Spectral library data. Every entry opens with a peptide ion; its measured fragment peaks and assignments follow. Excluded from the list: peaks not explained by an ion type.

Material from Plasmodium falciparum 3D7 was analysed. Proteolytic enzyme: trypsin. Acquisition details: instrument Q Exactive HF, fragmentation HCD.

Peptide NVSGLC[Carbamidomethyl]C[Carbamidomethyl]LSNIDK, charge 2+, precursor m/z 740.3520
129.102 373 y(1)-H2O
130.086 98 y(1)-NH3
133.043 159 imm(C(cam))
147.113 209 y(1)
186.124 999 a(2)
197.092 70 b(2)-NH3
214.119 387 b(2)
244.130 60 y(2)-H2O
258.144 56 int SGL
262.140 145 y(2)
375.226 57 y(3)
430.193 57 int SNID
434.150 83 int LC[Carbamidomethyl]C[Carbamidomethyl]
489.266 116 y(4)
576.300 268 y(5)
689.380 87 y(6)
849.409 146 y(7)
1009.445 281 y(8)
1179.545 148 y(10)
1266.576 329 y(11)
Chance of being right: 99%